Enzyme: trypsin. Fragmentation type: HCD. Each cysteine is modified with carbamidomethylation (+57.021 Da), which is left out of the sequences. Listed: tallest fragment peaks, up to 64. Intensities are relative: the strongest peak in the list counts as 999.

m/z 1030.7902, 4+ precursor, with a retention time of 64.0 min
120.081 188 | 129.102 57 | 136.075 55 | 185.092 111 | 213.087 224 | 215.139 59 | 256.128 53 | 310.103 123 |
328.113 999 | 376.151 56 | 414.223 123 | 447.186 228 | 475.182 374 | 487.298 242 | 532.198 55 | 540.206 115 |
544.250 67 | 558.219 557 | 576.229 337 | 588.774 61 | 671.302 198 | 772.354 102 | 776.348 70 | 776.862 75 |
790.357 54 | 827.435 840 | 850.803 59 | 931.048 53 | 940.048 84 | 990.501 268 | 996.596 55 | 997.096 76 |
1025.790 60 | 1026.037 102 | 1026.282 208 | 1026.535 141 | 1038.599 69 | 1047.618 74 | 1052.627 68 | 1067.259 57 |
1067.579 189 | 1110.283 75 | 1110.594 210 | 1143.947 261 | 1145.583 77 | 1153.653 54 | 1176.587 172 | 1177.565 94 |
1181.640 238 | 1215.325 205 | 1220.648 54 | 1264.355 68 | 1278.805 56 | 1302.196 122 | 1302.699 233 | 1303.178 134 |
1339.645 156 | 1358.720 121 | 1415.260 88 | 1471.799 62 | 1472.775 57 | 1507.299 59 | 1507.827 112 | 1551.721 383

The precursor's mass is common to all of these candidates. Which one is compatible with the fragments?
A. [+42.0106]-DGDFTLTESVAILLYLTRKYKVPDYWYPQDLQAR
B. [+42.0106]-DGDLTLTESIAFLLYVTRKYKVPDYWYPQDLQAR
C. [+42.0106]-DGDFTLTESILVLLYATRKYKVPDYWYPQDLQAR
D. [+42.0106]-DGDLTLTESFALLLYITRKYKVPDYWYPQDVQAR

Option: A; peptide: [+42.0106]-DGDFTLTESVAILLYLTRKYKVPDYWYPQDLQAR.

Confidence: 90%
Assigned peaks:
120.081 imm F
136.075 imm Y
185.092 internal-PD-CO
213.087 internal-PD
215.139 internal-TL
376.151 internal-PDY
414.223 y7^2
487.298 y4
827.435 y7
990.501 y8
1026.037 b18^2
1026.282 parent-H2O^4
1026.535 parent-NH3^4
1067.259 y26^3
1110.283 y27^3
1143.947 y28^3
1176.587 y9
1181.640 y29^3
1215.325 y30^3
1220.648 y19^2
1264.355 y31^3
1302.196 y20^2
1302.699 y32^3
1339.645 y10
1358.720 y21^2
1415.260 y22^2
1471.799 y23^2
1472.775 b25^2
1507.299 y24^2
1551.721 y12